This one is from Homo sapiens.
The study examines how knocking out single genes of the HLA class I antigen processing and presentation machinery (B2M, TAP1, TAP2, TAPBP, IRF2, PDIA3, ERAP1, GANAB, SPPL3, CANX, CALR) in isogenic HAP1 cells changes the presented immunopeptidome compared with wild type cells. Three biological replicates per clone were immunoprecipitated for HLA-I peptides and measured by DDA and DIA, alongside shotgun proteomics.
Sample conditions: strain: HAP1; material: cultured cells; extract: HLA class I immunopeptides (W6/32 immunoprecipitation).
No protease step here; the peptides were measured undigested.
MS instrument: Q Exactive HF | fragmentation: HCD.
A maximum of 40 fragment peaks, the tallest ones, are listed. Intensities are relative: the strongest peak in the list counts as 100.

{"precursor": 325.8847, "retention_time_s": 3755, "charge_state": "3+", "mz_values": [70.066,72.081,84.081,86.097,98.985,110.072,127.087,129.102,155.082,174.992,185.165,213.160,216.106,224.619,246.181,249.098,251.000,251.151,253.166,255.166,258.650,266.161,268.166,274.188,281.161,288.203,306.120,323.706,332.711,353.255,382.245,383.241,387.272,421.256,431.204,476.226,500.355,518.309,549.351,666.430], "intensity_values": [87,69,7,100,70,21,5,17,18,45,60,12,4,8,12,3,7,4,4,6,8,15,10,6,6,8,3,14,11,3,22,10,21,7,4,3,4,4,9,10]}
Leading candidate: VLPGLIHKV
P(correct): 98%
Modified residues: none
Protein: GDP-L-fucose synthase (GFUS, Q13630)
Location: 187-195
Measured neutral mass: 974.632 Da
Order not shown by the fragments: V1-L2, G4-I6, K8-V9
Identified fragments: y2 = 246.18; y3 = 383.24; y6 = 666.43; y7^2 = 382.25; y7^3 = 255.17; b2 = 213.16; a2 = 185.17; PG-CO internal = 127.09; PG internal = 155.08; IH internal = 251.15; HK internal = 266.16; LPG internal = 268.17; GLIH internal = 421.26; PGLIH internal = 518.31; imm(P) = 70.07; imm(V) = 72.08; imm(K-NH3) = 84.08; imm(L/I) = 86.10; imm(H) = 110.07